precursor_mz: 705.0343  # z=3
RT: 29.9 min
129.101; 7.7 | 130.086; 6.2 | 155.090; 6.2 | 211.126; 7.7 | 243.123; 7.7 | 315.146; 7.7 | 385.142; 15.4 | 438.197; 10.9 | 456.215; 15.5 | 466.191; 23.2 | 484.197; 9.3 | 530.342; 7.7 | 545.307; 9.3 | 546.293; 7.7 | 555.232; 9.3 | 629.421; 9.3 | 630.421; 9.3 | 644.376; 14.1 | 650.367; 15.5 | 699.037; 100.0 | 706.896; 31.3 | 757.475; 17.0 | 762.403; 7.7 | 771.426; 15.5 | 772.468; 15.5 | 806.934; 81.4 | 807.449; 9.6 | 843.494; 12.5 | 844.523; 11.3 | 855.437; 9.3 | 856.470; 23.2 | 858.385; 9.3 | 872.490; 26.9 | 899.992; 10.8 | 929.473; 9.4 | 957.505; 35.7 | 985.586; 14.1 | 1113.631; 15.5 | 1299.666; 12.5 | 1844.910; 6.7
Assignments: y1-NH3 130.09, b4-NH3 385.14, b5-NH3 484.20, y4 530.34, b6-NH3 555.23, y11^2+ 650.37, p-H2O^3+ 699.04, y12^2+ 706.90, y6 757.48, y13-H2O^2+ 762.40, y13^2+ 771.43, y14^2+ 806.93, y15^2+ 856.47, y7 872.49, y16^2+ 899.99, y17^2+ 957.51, y8 985.59, y9 1113.63
Rank 1: QADSVAELGEQIDNLQRVK, probability 0.99
Modified residues: none
Formula: C88H149N27O33
Calculated mass: 2112.0811 Da
Explained intensity: 66%

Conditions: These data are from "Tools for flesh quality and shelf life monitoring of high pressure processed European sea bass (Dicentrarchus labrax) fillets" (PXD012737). Species sampled: Dicentrarchus labrax. Sample conditions: run type: pooled QC. Proteins were cut into peptides with trypsin. For these measurements the instrument was TripleTOF 5600.